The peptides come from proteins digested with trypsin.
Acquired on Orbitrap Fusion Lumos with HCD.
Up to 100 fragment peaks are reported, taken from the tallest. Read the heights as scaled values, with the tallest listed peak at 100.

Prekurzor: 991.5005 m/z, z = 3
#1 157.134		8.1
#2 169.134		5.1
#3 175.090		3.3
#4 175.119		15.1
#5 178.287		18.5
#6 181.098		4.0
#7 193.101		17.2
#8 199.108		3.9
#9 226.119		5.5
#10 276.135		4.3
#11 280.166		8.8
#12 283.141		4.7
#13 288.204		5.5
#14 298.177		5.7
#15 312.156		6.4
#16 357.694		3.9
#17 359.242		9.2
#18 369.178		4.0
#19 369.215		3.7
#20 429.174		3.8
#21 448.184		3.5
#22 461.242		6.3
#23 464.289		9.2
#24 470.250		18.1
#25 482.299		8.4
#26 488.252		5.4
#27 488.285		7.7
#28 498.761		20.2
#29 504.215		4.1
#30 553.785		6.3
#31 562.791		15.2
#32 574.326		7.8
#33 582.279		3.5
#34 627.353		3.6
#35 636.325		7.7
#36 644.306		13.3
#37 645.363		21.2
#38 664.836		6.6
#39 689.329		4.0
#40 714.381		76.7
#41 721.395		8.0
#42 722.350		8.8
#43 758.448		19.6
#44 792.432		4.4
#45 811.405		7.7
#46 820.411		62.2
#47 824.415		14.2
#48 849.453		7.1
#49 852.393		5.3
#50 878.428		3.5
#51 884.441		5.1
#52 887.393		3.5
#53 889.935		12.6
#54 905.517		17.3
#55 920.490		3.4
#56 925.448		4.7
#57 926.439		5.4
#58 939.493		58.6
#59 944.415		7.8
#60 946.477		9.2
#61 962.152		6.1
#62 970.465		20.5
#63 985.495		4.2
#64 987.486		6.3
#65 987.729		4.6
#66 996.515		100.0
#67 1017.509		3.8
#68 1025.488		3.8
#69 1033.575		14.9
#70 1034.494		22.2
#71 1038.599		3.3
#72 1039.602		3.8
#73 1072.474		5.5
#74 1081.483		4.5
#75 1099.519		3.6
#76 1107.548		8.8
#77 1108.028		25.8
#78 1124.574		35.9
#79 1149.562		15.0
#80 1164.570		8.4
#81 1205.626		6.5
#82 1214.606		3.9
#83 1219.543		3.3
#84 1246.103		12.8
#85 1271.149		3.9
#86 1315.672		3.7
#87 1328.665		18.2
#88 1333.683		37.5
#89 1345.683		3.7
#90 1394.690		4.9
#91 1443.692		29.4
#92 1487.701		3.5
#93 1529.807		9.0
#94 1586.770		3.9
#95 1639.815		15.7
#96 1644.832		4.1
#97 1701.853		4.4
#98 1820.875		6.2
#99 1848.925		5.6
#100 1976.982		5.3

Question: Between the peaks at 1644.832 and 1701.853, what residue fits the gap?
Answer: The distance between the peaks is 57.021, which fits the residue mass of glycine (G), 57.021.

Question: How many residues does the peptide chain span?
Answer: Residue count: 27.

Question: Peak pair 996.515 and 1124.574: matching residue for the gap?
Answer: Taking the difference yields 128.059, in agreement with glutamine (Q), residue mass 128.059.

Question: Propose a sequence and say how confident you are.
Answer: AIPTVYLFQN(deam)GQPVDGFQGPQPEEAIR
Confidence: good

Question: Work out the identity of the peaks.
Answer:
| m/z | ion |
|---|---|
| 157.134 | a2+ |
| 175.119 | y1+ |
| 181.098 | int PT-H2O |
| 199.108 | int PT |
| 226.119 | int QP |
| 276.135 | int FQ |
| 280.166 | int PTV-H2O |
| 283.141 | int GQP |
| 288.204 | y2+ |
| 298.177 | int PTV |
| 312.156 | int PVD |
| 357.694 | y6++ |
| 359.242 | y3+ |
| 369.178 | int PVDG |
| 429.174 | int QN(deam)GQ |
| 448.184 | int FQN(deam)G |
| 461.242 | y8-H2O++ |
| 464.289 | b5-H2O+ |
| 470.250 | y8++ |
| 482.299 | b5+ |
| 488.285 | y4+ |
| 498.761 | y9++ |
| 553.785 | y10-H2O++ |
| 562.791 | y10++ |
| 574.326 | int PTVYL |
| 627.353 | b6-H2O+ |
| 636.325 | y11++ |
| 644.306 | int PVDGFQ |
| 645.363 | b6+ |
| 664.836 | y12++ |
| 714.381 | y6+ |
| 721.395 | int PTVYLF |
| 722.350 | y13++ |
| 758.448 | b7+ |
| 811.405 | y15-H2O++ |
| 820.411 | y15++ |
| 884.441 | y16++ |
| 905.517 | b8+ |
| 939.493 | y8+ |
| 970.465 | y18++ |
| 985.495 | parent-H2O+++ |
| 996.515 | y9+ |
| 1025.488 | y19-H2O++ |
| 1033.575 | b9+ |
| 1034.494 | y19++ |
| 1099.519 | y20-NH3++ |
| 1107.548 | y10-NH3+ |
| 1108.028 | y20++ |
| 1124.574 | y10+ |
| 1164.570 | y21++ |
| 1205.626 | b11+ |
| 1246.103 | y22++ |
| 1315.672 | b12-H2O+ |
| 1328.665 | y12+ |
| 1333.683 | b12+ |
| 1394.690 | y25++ |
| 1443.692 | y13+ |
| 1529.807 | b14+ |
| 1639.815 | y15+ |
| 1644.832 | b15+ |
| 1701.853 | b16+ |
| 1848.925 | b17+ |
| 1976.982 | b18+ |

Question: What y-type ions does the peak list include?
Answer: y1, y2, y3, y4, y6, y8, y9, y10, y11, y12, y13, y15, y16, y18, y19, y20, y21, y22 and y25.